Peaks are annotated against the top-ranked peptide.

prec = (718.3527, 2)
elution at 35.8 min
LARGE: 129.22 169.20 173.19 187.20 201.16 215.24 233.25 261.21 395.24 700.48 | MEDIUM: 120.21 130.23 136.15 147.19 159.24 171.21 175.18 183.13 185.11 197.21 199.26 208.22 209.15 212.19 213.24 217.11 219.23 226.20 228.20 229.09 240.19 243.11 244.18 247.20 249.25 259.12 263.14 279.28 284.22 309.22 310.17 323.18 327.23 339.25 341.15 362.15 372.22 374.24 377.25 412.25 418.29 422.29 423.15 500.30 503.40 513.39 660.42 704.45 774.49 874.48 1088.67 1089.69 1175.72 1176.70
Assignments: y1 147.19; y2 261.21; y3 374.24; y4 503.40; y7 874.48; y9 1088.67; b2 201.16; b10 1175.72; y1-H2O 129.22; y2-H2O 243.11; y2-NH3 244.18; b2-H2O 183.13; a2 173.19
Candidate peptides:
1) TVM(ox)DVLEEELNK (confidence 0.99)
Monoisotopic mass: 1434.6912 Da
Share of listed intensity explained: 24%
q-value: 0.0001
Species: Apis mellifera
Observed mass: 1434.691 Da
Order not fixed by the main ion series: T1-V2, D4-V5, L6-E8

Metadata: The origin of the sample is Apis mellifera. The sample: material: hemocytes; extract: cell-surface tryptic shaving peptides. The protein sample was treated with trypsin for digestion. Peptides were fragmented with HCD and the spectra were recorded on Orbitrap Exploris 240. Low-resolution MS/MS; allow 0.5 m/z on fragment masses.